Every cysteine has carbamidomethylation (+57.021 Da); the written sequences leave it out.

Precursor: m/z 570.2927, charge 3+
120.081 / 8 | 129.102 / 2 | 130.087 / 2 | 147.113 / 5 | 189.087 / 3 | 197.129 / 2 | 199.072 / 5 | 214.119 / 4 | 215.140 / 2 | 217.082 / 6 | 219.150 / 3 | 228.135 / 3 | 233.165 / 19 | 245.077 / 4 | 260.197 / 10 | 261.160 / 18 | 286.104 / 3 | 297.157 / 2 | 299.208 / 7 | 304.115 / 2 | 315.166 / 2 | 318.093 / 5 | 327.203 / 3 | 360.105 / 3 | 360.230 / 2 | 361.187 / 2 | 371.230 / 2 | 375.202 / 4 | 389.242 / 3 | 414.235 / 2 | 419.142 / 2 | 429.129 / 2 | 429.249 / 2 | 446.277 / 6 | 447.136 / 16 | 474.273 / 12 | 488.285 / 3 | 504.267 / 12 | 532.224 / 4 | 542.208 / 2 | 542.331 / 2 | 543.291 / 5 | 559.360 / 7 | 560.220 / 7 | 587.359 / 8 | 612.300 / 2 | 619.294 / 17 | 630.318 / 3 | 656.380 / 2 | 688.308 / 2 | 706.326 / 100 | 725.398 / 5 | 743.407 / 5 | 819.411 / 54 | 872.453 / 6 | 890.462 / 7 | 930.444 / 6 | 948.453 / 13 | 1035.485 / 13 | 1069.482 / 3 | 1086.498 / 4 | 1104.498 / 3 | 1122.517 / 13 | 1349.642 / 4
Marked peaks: 147.113 = y1+, 260.197 = y2+, 389.242 = y3+, 504.267 = y4+, 619.294 = y5+, 706.326 = y6+, 819.411 = y7+, 948.453 = y8+, 1035.485 = y9+, 1122.517 = y10+, 1349.642 = y13+, 261.160 = b2+, 360.230 = b3+, 474.273 = b5+, 587.359 = b6+, 890.462 = b9+, 129.102 = y1-H2O+, 130.087 = y1-NH3+, 371.230 = y3-H2O+, 930.444 = y8-H2O+, 1104.498 = y10-H2O+, 656.380 = b7-H2O+, 743.407 = b8-H2O+, 872.453 = b9-H2O+, 233.165 = a2+, 446.277 = a5+, 559.360 = a6+, 189.087 = internal SE-CO, 199.072 = internal SE-H2O, 214.119 = internal VGG, 217.082 = internal SE, 228.135 = internal GGL, 245.077 = internal DE, 286.104 = internal SSE-H2O, 304.115 = internal SSE, 315.166 = internal GGLS, 318.093 = internal SDD, 327.203 = internal VGGL, 360.105 = internal DDE, 361.187 = internal FVGG, 447.136 = internal SDDE, 120.081 = F immonium
Rank 1: IFVGGLSSEISDDEIK [99%]
Modifications: none
Calculated mass: 1707.8567 Da
Explained intensity: 86%
Backbone bonds with an ion: 13 of 15
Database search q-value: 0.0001

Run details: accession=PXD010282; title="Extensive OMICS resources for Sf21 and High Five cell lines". The study covers Spodoptera frugiperda and Trichoplusia ni. Cell pellets lysed by sonication in RapiGest, reduced/alkylated, TCA precipitated, LysC/trypsin digested, HLB desalted, offline high-pH RP fractionation into 10 pooled fractions; nanoLC-MS/MS DDA HCD on Orbitrap Fusion Lumos. Recorded for this sample: strain: High Five; material: cells; extract: tryptic peptides, high pH reversed-phase prefractionated; method: MaxQuant Andromeda peak list, HCD FTMS. Digestion enzyme: trypsin. Charge deconvolution was applied to those fragments whose charge was readable.